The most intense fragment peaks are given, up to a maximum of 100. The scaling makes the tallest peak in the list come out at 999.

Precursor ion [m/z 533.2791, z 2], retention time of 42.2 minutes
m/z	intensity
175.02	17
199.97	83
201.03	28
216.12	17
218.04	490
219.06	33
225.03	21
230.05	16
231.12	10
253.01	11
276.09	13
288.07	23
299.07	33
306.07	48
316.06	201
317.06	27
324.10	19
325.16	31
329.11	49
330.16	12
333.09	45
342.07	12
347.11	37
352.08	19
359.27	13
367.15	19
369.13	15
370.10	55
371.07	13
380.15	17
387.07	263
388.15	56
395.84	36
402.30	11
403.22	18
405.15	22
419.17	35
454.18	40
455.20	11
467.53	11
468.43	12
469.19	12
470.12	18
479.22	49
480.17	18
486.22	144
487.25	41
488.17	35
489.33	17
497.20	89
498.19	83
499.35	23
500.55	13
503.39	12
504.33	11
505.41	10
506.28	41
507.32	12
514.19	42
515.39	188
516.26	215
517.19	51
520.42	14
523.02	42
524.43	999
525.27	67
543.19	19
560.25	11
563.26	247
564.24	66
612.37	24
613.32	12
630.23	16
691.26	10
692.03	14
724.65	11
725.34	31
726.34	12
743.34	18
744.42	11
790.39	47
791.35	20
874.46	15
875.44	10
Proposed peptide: QFGK[Acetyl]GSIMR [99%]
Modified residues: acetylation on K4
Theoretical neutral mass: 1064.5437 Da
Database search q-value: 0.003
Annotated peaks: 306.07: y2 | 419.17: y3 | 506.28: y4 | 563.26: y5 | 790.39: y7 | 395.84: y7^2 | 333.09: b3 | 288.07: y2-H2O | 316.06: b3-NH3 | 486.22: b4-NH3 | 524.43: parent-H2O^2 | 487.25: b4-NH3 13C | 507.32: y4 13C | 564.24: y5 13C | 791.35: y7 13C

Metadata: Protease: trypsin. Instrument: LTQ Orbitrap Elite, CID. Fragments were measured at unit resolution, so match them within 0.5 m/z.